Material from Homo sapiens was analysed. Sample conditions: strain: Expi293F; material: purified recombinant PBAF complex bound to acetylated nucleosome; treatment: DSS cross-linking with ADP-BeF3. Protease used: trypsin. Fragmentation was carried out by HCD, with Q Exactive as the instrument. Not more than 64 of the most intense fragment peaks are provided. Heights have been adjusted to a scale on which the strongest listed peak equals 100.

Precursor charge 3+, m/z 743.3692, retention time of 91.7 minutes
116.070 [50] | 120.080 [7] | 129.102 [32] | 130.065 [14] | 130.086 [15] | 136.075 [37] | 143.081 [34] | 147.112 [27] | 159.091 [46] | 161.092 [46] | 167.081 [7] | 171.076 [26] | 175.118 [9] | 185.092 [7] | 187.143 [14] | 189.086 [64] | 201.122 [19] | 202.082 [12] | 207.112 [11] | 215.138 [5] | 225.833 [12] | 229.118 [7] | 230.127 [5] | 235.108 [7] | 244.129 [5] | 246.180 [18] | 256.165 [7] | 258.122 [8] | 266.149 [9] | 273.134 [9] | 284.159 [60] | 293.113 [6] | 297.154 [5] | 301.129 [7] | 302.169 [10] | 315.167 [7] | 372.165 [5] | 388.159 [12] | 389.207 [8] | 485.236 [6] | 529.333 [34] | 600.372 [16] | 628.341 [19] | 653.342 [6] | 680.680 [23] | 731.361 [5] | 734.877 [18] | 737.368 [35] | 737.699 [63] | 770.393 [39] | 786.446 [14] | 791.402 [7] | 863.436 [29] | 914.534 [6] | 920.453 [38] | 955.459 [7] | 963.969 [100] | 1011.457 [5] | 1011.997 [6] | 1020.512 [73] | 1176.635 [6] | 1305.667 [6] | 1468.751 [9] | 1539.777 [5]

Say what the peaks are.
147.112  y1 +K
246.180  y2 +V
529.333  y5 +PSV
600.372  y6 +A
786.446  y7 +W
914.534  y8 +K
1176.635  y10 +FD
1305.667  y11 +E
653.342  y11^2
1468.751  y12 +Y
734.877  y12^2
1539.777  y13 +A
770.393  y13^2
863.436  y14^2 +W
920.453  y15^2 +N
963.969  y16^2 +S
1020.512  y17^2 +L
680.680  y17^3
189.086  b2 +ST
302.169  b3 +L
129.102  y1-H2O
130.086  y1-NH3
256.165  y5-H2O^2
955.459  y16-NH3^2
1011.997  y17-NH3^2
171.076  b2-H2O
284.159  b3-H2O
485.236  b5-H2O
161.092  a2
737.368  precursor-H2O^3
737.699  precursor-NH3^3
167.081  PS-H2O internal
185.092  PS internal
187.143  TL-CO internal
201.122  LS internal
202.082  SN internal
207.112  AY-CO internal
215.138  TL internal
230.127  WA-CO internal
235.108  AY internal
244.129  DK internal
258.122  WA internal
273.134  NW-CO internal
293.113  YE internal
297.154  LSN-H2O internal
301.129  NW internal
315.167  LSN internal
372.165  NWA internal
388.159  SNW internal
120.080  immonium F
136.075  immonium Y
159.091  immonium W

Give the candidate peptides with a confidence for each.
STLSNWAYEFDKWAPSVVK, probability 0.99